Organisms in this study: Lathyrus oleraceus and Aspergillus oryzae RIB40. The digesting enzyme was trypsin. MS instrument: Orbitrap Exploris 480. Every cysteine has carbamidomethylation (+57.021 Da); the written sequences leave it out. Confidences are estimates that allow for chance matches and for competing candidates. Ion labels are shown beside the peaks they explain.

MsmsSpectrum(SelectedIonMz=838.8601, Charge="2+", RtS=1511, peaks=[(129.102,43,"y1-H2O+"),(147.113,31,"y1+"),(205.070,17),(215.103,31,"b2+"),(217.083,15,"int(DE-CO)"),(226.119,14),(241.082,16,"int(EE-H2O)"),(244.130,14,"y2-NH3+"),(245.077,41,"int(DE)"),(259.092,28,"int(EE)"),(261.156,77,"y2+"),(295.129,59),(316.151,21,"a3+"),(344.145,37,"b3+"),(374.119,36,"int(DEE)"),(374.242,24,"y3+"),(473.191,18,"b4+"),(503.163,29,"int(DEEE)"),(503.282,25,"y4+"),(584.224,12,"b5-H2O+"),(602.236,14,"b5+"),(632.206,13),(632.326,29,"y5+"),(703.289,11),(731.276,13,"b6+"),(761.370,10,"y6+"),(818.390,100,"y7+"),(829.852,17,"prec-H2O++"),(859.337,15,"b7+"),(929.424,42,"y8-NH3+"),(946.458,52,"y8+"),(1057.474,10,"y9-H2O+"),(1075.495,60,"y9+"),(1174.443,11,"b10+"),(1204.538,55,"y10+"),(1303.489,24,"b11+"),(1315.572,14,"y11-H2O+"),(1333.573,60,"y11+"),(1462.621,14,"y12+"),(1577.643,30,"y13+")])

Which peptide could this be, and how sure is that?
VDEEEEQGEEEINK (0.99)

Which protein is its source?
Cupin type-1 domain-containing protein (KIW84_055587, A0A9D4WZ10, Pisum sativum), residues 337 to 350.

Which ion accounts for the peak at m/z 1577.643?
The identity of the m/z 1577.643 peak is y13+: the last 13 residues (DEEEEQGEEEINK), charge 1+.

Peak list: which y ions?
y1, y2, y3, y4, y5, y6, y7, y8, y9, y10, y11, y12 and y13.